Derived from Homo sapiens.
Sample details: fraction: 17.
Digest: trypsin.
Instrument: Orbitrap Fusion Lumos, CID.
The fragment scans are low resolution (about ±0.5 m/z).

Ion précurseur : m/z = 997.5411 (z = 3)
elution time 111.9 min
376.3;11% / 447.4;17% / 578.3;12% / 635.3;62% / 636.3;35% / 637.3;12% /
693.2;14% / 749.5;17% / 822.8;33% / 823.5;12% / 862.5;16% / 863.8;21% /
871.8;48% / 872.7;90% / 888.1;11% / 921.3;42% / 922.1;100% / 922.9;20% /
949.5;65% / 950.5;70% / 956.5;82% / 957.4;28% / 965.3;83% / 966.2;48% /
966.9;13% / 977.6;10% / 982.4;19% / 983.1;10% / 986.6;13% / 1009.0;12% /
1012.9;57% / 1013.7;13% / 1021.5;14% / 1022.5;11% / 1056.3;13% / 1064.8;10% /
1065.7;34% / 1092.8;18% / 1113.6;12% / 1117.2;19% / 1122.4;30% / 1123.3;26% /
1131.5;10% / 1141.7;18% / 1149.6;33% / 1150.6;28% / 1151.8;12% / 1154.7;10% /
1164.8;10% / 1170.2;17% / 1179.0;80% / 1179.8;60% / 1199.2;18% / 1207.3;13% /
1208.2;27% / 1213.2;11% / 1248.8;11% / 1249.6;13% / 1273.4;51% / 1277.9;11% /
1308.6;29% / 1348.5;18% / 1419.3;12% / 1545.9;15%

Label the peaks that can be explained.
y1 376.3, y2 447.4, y3 578.3, y4 635.3, b10(2+) 822.8, y6 862.5, b11(2+) 871.8, b12(2+) 921.3, y7 949.5, b13(2+) 965.3, b4-NH3 977.6, b14(2+) 1021.5, b15-H2O(2+) or y18(2+) 1056.3, b16-NH3(2+) or b16-H2O(2+) 1113.6, b16(2+) 1122.4, y9 1149.6, y9 13C 1150.6, b17(2+) 1179.0, b18(2+) 1207.3, y10 1248.8, b7-NH3 1249.6, b20(2+) 1308.6

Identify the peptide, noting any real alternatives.
[TMT6plex]-YEK[TMT6plex]DQGSFTEVVSISNLGMAK[TMT6plex]
Certainty: near certain

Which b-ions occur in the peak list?
b10, b11, b12, b13, b14, b16, b17, b18 and b20.

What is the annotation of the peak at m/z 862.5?
m/z 862.5, ion y6, the last 6 residues (NLGMAK), charge 1+.

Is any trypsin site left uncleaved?
1, after K3.

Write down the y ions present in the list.
y1, y2, y3, y4, y6, y7, y9 and y10.